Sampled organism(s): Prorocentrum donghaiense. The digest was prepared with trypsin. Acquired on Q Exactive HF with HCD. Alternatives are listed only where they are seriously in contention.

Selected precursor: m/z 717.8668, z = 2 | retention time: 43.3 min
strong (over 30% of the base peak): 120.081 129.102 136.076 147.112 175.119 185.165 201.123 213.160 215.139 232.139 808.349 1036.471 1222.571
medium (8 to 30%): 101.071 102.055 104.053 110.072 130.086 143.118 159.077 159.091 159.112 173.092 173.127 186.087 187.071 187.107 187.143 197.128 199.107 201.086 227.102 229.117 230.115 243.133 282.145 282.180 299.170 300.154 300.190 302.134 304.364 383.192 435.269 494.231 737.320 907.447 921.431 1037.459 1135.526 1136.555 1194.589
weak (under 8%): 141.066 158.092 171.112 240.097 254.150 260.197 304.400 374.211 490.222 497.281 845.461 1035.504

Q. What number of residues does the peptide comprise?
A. 13 residues in total.

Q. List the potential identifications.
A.
1. VISVDIAQDFDGR, confident

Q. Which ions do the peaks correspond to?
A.
imm. Q: 101.071
imm. F: 120.081
y1-NH3: 158.092
y1: 175.119
a2: 185.165
b2: 213.160
y2: 232.139
b3-H2O: 282.180
int DIA: 300.154
b3: 300.190
int SVD: 302.134
y4: 494.231
y6: 737.320
y7: 808.349
y8: 921.431
y9: 1036.471
y10: 1135.526
y11: 1222.571

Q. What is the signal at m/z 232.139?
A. m/z 232.139 is due to y2, that is, the last 2 residues (GR), charge 1+.

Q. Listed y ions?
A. y1, y2, y4, y6, y7, y8, y9, y10 and y11.